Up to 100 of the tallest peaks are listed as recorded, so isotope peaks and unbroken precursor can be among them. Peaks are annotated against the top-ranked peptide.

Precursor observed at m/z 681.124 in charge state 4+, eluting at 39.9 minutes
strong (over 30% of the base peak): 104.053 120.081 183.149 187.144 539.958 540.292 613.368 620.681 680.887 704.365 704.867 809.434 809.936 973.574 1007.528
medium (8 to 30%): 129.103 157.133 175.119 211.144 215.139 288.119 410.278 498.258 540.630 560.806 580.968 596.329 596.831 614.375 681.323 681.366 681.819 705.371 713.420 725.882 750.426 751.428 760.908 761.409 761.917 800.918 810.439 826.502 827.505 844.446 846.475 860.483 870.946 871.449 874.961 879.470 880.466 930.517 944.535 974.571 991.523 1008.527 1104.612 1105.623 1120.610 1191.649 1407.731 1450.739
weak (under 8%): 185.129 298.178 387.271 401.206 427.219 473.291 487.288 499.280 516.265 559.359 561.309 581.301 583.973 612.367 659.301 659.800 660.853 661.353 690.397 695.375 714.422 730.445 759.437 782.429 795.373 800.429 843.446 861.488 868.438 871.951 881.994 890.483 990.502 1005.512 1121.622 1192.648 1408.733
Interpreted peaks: y1 = 175.119 | y3 = 387.271 | y5 = 613.368 | y6 = 750.426 | y7 = 879.470 | y8 = 1007.528 | y9 = 1120.610 | y9++ = 560.806 | y10 = 1191.649 | y10++ = 596.329 | y11++ = 660.853 | y12 = 1407.731 | y12++ = 704.365 | y13++ = 760.908 | y14++ = 809.434 | y14+++ = 539.958 | y15++ = 874.961 | b2 = 215.139 | b7 = 713.420 | b8 = 826.502 | b9 = 973.574 | b9++ = 487.288 | b10 = 1104.612 | y8-NH3 = 990.502 | y14-H2O++ = 800.429 | y14-NH3++ = 800.918 | a2 = 187.144 | int LA-CO = 157.133 | int PI-CO = 183.149 | int LA = 185.129 | int PI = 211.144 | int SEA = 288.119 | int PIS = 298.178 | int ISEA = 401.206 | int PISE = 427.219 | int PISEA = 498.258 | immonium M = 104.053 | immonium F = 120.081 | y14+++ isotope = 540.292 | y14+++ 2nd isotope = 540.630 | y9++ isotope = 561.309 | y10++ isotope = 596.831 | y5 isotope = 614.375 | y11++ isotope = 661.353 | y12++ isotope = 704.867 | y12++ 2nd isotope = 705.371 | b7 isotope = 714.422 | y6 isotope = 751.428 | y13++ isotope = 761.409 | y13++ 2nd isotope = 761.917 | y14++ isotope = 809.936 | y14++ 2nd isotope = 810.439 | b8 isotope = 827.505 | y7 isotope = 880.466 | b9 isotope = 974.571 | y8 isotope = 1008.527 | b10 isotope = 1105.623 | y9 isotope = 1121.622 | y10 isotope = 1192.648 | y12 isotope = 1408.733
Candidate: TLAEKGIIFMPISEAIQEHPELVR
Assignment confidence: 99%
Molecular formula: C123H201N31O36S
Intensity explained: 73%
Cleavages seen: 16 of 23
From protein: FeS assembly protein SufB (Celly_1513, F0R9K5)
Location: 144-167
Organism: Cellulophaga lytica
Observed mass: 2720.467 Da
Residues whose order the peaks leave open: T1-L2, A3-I7, P20-E21, L22-V23

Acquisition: Species listed for the study: Cellulophaga lytica and Pseudosulfitobacter pseudonitzschiae. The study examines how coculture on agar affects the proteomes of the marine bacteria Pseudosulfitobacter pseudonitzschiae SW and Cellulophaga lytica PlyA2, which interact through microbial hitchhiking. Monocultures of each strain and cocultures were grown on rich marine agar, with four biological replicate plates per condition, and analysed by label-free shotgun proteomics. The sample: material: cells from agar colonies; medium: RMAR agar (1.2% agar). The protease here was trypsin. Run on Orbitrap Exploris 480, fragmented with HCD.